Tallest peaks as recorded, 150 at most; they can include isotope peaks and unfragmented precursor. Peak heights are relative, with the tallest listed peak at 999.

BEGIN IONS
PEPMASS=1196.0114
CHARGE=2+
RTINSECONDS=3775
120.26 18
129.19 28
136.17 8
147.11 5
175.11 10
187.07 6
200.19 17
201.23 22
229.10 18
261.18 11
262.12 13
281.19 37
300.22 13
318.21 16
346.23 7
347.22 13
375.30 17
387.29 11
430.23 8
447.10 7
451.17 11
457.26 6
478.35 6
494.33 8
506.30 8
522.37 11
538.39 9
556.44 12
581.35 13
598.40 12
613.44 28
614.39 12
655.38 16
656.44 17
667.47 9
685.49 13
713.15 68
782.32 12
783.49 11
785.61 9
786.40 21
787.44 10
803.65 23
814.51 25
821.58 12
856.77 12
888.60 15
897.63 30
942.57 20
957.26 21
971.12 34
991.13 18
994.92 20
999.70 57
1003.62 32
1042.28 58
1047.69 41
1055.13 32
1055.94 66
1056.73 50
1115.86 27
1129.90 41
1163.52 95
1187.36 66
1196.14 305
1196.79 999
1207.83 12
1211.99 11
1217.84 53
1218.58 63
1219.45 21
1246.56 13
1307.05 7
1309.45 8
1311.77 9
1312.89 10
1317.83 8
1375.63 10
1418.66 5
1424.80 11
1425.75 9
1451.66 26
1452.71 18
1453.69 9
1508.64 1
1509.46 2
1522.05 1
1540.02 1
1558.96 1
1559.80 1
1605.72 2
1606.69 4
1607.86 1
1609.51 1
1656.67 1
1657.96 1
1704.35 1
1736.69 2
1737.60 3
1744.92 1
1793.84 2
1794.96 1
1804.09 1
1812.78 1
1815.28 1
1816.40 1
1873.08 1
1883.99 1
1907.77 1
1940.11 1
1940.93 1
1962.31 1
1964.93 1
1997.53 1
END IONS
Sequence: VEAKKEESEESEDDMGFGLFD
Estimated confidence: 99%
PTMs: none | Formula: C101H151N23O42S | Taxon: Mus musculus | Measured neutral mass: 2390.008 Da | Order taken from the database: V1-E2, S8-S11
Fragment assignments:
m/z 120.26: imm. F
m/z 201.23: a2
m/z 229.10: b2
m/z 281.19: y2
m/z 300.22: b3
m/z 451.17: y4
m/z 538.39: b5-H2O
m/z 556.44: b5
m/z 598.40: y5
m/z 655.38: y6
m/z 667.47: b6-H2O
m/z 685.49: b6
m/z 814.51: b7
m/z 897.63: b16(2+)
m/z 971.12: b17(2+)
m/z 999.70: b18(2+)
m/z 1055.94: b19(2+)
m/z 1129.90: b20(2+)
m/z 1187.36: prec-H2O(2+)
m/z 1246.56: b11
m/z 1375.63: b12
m/z 1605.72: b14
m/z 1736.69: b15
m/z 1793.84: b16
m/z 1794.96: b16 iso1

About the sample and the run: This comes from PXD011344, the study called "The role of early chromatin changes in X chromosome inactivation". Organism(s): Mus musculus. Sample conditions: strain: TX1072 female embryonic stem cell line or derived clone; material: embryonic stem cell nuclear extract; extract: anti-FLAG immunoprecipitation, on-bead digest. Protease used: trypsin. Instrument used: Orbitrap Fusion. Fragmentation used: HCD. Fragment tolerance: 0.5 m/z.